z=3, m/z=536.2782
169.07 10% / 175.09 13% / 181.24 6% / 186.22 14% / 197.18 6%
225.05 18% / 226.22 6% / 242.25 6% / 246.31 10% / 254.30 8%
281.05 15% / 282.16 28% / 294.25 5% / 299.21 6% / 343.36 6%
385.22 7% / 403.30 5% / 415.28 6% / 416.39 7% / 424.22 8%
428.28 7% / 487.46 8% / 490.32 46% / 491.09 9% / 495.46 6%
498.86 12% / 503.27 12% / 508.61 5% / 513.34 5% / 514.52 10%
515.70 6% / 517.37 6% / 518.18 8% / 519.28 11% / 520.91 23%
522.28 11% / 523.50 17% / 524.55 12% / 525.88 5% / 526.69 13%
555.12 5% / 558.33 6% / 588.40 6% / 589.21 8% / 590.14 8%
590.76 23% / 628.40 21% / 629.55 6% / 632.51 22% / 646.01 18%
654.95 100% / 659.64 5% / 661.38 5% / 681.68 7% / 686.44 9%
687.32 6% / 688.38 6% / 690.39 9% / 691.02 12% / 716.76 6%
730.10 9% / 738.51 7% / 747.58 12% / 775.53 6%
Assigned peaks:
  175.09 y1
  522.28 y4
  490.32 y8++
  590.76 y10++
  654.95 y11++
  747.58 y12++
  498.86 y12+++
  299.21 b2
  428.28 b3
  628.40 b5
  282.16 b2-NH3
  629.55 b5 isotope
Ranked matches:
* LK[+57.0215]EAETRAEFAER, 50%
* [+57.0215]-LKEAETRAEFAER, 35%
These differ only in where the modification sits.

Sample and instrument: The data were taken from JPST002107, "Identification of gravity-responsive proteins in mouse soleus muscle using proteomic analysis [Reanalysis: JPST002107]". Biological source: Mus musculus. Digestion was done with trypsin. Instrument: LTQ Orbitrap Elite (fragmentation by CID). MS2 resolution: low (0.5 m/z tolerance).